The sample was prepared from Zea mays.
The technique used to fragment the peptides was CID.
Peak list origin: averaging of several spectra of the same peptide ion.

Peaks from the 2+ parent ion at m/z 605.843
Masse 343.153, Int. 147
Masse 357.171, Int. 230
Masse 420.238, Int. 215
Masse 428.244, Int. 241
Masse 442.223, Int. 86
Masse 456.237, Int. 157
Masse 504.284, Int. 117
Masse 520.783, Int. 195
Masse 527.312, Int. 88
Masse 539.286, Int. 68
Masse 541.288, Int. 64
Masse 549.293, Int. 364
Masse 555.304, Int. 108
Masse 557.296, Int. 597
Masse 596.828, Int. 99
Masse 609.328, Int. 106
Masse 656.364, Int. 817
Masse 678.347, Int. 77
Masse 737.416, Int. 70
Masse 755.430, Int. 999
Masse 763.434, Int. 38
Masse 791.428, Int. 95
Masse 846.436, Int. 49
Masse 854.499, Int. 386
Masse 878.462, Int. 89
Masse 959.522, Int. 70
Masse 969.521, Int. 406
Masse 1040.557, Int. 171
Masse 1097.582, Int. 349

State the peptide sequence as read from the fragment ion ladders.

The precursor is at m/z 605.843, its charge is 2+, and its neutral mass is 1209.671 Da.

y series (read from the C-terminus; start 19.018, water plus a proton):
y(n) 420.238: +401.220 = an unresolved gap
y(n) 557.296: +137.058 = H
y(n) 656.364: +99.068 = V
y(n) 755.430: +99.066 = V
y(n) 854.499: +99.069 = V
y(n) 969.521: +115.022 = D
y(n) 1040.557: +71.036 = A
y(n) 1097.582: +57.025 = G
MH+ - last y ion: 113.10 = L/I

b series, read from the N-terminus, starting from a proton (1.007):
b(n) 357.171: +356.164 = an unresolved gap
b(n) 456.237: +99.066 = V
b(n) 555.304: +99.067 = V
b(n) 791.428: +236.124 = a gap that may be H + V (this step gives no order)
b(n) 878.462: +87.034 = S
Interval from the last b ion to the full peptide (MH+ less H2O): 314.21 = an unresolved gap

The steps fix LGADVVVHS{314.21}, where a mass stands for residues that they leave open. Any L could be I.

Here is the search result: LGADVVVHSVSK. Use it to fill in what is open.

Gap 314.21 -> VSK (314.195)
Its calculated mass is 1209.672 Da, and the precursor gives 1209.671.

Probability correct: 99%
Assigned peaks:
m/z 755.430: y7
m/z 656.364: y6
m/z 557.296: y5
m/z 969.521: y9
m/z 854.499: y8
m/z 549.293: y11++
m/z 1097.582: y11
m/z 428.244: a5
m/z 357.171: b4
m/z 420.238: y4
m/z 520.783: y10++
m/z 1040.557: y10
m/z 456.237: b5
m/z 343.153: int(GADV)
m/z 555.304: b6
m/z 596.828: parent-H2O++
m/z 791.428: b8
m/z 878.462: b9
m/z 527.312: a6
m/z 959.522: b10-H2O
m/z 737.416: y7-H2O
m/z 539.286: y5-H2O
m/z 763.434: a8